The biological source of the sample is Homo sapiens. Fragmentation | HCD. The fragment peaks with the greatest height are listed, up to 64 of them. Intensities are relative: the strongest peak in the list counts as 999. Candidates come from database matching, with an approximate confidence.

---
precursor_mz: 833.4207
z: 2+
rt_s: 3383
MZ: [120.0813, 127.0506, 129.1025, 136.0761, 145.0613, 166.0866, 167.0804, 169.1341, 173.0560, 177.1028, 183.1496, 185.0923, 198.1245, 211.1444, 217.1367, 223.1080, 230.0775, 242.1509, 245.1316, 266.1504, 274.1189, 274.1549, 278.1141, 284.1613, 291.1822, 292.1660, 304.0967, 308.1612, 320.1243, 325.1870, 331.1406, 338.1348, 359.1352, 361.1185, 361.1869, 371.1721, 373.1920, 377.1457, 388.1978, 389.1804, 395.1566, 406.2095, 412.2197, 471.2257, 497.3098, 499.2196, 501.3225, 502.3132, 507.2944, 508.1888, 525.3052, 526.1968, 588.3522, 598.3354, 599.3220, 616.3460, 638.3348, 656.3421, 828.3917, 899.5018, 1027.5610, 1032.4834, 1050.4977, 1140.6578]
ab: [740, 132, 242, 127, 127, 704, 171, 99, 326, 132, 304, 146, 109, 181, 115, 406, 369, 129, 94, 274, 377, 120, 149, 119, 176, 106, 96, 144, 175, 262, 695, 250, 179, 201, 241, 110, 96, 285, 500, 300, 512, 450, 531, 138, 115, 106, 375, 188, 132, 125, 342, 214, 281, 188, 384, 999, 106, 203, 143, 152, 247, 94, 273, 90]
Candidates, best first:
* KYNPIPSVQLMGN[+0.9840]GF | 0.99
Modified residues: deamidation on N13 | Elemental formula: C76H116N18O22S | Precursor error: +2.2 ppm | Intensity explained: 74% | Backbone bonds with an ion: 10 of 14 | Protein's organism: Homo sapiens | Order taken from the database: K1-Y2, P4-I5, P6-V8
Marked peaks: 166.0866 is y1 | 223.1080 is y2 | 338.1348 is y3 | 395.1566 is y4 | 526.1968 is y5 | 1050.4977 is y10 | 292.1660 is b2 | 406.2095 is b3 | 616.3460 is b5 | 899.5018 is b8 | 1027.5610 is b9 | 320.1243 is y3-H2O | 377.1457 is y4-H2O | 1032.4834 is y10-H2O | 274.1549 is b2-H2O | 388.1978 is b3-H2O | 389.1804 is b3-NH3 | 598.3354 is b5-H2O | 599.3220 is b5-NH3 | 656.3421 is b12-NH3++ | 588.3522 is a5 | 145.0613 is internal GN[+0.9840]-CO | 167.0804 is internal PS-H2O | 173.0560 is internal GN[+0.9840] | 183.1496 is internal PI-CO | 185.0923 is internal PS | 211.1444 is internal PI | 217.1367 is internal LM-CO | 230.0775 is internal GN[+0.9840]G | 242.1509 is internal QL | 245.1316 is internal LM | 266.1504 is internal PSV-H2O | 278.1141 is internal YN | 284.1613 is internal PSV | 304.0967 is internal MGN[+0.9840] | 325.1870 is internal NPI | 361.1185 is internal MGN[+0.9840]G | 373.1920 is internal QLM | 412.2197 is internal PSVQ | 525.3052 is internal PSVQL | 120.0813 is imm F | 136.0761 is imm Y